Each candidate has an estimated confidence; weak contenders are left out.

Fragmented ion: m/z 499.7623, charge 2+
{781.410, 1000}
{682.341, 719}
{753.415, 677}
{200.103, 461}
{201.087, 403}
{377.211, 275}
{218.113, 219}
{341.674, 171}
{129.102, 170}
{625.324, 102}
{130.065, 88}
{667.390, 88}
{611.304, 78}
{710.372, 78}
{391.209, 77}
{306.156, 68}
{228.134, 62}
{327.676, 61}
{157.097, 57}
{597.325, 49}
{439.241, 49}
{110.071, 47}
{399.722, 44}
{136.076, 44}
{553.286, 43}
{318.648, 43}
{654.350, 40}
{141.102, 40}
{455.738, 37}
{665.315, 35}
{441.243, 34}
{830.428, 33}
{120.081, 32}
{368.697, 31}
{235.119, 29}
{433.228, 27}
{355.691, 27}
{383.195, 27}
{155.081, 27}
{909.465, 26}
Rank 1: APRNWGVQA - 0.99
Theoretical neutral mass: 997.5094 Da | Precursor mass error: +0.7 ppm | Backbone bonds with an ion: 6 of 8
Interpreted peaks:
mz,ion
218.11,y2
830.43,y7
439.24,b4
625.32,b5
682.34,b6
341.67,b6 2+
781.41,b7
391.21,b7 2+
909.47,b8
200.10,y2-H2O
201.09,y2-NH3
665.32,b6-NH3
141.10,a2
597.33,a5
654.35,a6
753.42,a7
129.10,int(GV-CO)
157.10,int(GV)
228.13,int(VQ)
611.30,int(PRNWG)
710.37,int(PRNWGV)

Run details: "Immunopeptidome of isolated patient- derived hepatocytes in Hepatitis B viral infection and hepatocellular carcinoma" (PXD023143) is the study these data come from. The sample was obtained from Homo sapiens. Sample details: extract: HLA-I bound peptides (immunoprecipitation). No protease digestion was performed before the peptides were measured. Fragmentation was carried out by HCD, with Orbitrap Fusion Lumos as the instrument.